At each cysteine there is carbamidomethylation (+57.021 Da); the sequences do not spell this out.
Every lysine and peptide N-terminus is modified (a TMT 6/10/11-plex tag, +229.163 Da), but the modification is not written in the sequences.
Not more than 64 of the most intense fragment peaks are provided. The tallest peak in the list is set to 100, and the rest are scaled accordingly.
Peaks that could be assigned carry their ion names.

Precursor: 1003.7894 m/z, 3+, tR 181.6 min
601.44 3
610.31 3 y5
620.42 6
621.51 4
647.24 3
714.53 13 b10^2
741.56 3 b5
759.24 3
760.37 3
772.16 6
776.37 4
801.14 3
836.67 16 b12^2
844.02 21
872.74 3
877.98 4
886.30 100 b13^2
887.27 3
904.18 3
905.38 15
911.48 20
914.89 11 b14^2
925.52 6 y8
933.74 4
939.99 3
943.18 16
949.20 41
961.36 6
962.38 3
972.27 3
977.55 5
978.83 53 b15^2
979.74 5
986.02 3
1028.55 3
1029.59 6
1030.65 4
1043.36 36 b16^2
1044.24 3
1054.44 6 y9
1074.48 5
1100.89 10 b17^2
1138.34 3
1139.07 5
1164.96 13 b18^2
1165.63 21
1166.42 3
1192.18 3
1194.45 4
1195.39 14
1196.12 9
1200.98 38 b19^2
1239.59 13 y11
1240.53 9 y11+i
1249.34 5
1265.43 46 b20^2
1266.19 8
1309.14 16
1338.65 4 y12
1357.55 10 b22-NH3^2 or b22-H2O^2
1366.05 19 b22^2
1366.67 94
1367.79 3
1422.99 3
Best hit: ALVLDCHYPEDEVGQEDEAESDIF
Chance of being right: 99%
Mass error: +0.9 ppm
Intensity explained: 50%
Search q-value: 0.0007
From protein: Complement component 1 Q subcomponent-binding protein, mitochondrial (C1QBP, Q07021)
Protein positions: 181-204
Observed mass: 3008.346 Da

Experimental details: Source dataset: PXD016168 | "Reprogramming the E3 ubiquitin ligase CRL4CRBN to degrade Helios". Species: Homo sapiens. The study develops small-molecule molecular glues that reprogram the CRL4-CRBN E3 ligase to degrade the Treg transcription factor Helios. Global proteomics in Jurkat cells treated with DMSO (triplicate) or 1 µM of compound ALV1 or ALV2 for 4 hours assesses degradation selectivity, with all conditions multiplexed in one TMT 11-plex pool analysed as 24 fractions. Conditions of this sample: run type: fraction series; strain: Jurkat; material: cells; health: T-cell acute lymphoblastic leukemia cell line; time: 4 hours; tmt channels: vehicle (DMSO) x3, ALV1 1 µM, ALV2 1 µM; fraction: 14. Digestion enzyme: trypsin. The measurements used Orbitrap Fusion Lumos as the mass spectrometer and CID for fragmentation. Fragments were measured at unit resolution, so match them within 0.5 m/z.